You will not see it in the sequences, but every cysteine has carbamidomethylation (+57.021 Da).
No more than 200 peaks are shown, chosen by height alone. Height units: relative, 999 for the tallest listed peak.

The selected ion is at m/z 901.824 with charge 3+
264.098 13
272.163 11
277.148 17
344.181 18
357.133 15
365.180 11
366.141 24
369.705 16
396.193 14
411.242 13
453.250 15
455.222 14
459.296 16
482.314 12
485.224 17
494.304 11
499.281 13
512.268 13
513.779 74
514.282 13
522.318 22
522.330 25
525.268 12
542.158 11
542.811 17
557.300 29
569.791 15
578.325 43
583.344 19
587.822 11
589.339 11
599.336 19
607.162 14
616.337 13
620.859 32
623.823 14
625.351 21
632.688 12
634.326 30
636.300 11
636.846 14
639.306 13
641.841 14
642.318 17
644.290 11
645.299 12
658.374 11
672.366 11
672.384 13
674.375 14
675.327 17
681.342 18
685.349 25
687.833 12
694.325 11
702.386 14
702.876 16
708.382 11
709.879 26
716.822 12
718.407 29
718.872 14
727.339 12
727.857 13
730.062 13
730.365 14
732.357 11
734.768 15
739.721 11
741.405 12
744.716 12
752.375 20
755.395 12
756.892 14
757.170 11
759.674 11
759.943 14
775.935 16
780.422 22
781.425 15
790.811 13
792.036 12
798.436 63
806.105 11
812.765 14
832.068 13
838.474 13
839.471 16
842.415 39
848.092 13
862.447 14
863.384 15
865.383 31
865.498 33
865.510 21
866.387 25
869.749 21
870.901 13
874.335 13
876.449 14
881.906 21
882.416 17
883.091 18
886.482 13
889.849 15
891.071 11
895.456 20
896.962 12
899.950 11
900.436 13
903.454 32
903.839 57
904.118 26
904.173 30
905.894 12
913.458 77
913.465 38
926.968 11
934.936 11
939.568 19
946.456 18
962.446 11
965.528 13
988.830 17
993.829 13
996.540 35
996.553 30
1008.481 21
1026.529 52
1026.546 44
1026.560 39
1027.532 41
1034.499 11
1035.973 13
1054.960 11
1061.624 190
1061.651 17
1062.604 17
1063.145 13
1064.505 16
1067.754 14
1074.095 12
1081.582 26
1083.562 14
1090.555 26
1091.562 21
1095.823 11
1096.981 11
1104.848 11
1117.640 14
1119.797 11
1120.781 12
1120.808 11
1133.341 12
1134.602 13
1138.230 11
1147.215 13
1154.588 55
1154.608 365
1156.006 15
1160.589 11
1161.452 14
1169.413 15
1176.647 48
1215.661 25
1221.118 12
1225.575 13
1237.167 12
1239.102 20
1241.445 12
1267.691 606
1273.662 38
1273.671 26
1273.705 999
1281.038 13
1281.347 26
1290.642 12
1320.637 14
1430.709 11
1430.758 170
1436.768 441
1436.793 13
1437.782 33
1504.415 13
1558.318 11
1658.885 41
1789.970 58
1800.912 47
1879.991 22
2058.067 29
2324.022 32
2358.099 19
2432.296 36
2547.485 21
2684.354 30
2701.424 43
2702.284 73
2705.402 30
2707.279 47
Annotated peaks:
mz,ion
522.330,y(4)
865.498,y(7) +TEI
1061.624,y(9) +PV
1176.647,y(10) +N[Deamidated]
1273.705,y(11) +P
1436.768,y(12) +Y
1074.095,y(18)²⁺
2432.296,y(21) +PST
272.163,b(3) +LAS
557.300,b(6) +PST
685.349,b(7) +Q
798.436,b(8) +L
913.465,b(9) +D
1026.546,b(10) +I
1154.608,b(11) +Q
1267.691,b(12) +I
1430.758,b(13) +Y
709.879,y(12)-H2O²⁺
780.422,b(8)-H2O
895.456,b(9)-H2O
344.181,TEI internal
781.425,b(8)-H2O+i
1437.782,y(12)+i
Best match: LASPSTQLDIQIYPN[Deamidated]PVTEILYVK - 99%
Monoisotopic mass: 2702.4419 Da
Intensity explained: 49%
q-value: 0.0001
Measured neutral mass: 2702.450 Da
Order not fixed by the main ion series: L1-S3, P4-T6, P16-V17, T18-I20, L21-K24

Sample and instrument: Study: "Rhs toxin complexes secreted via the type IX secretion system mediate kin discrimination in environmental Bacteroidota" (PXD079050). Origin (species): Chryseobacterium nematophagum. The sample: material: culture supernatant (secreted proteins); genotype: wild type; time: overnight culture; extract: TCA precipitation. Cleaved with trypsin. The instrument used was timsTOF HT.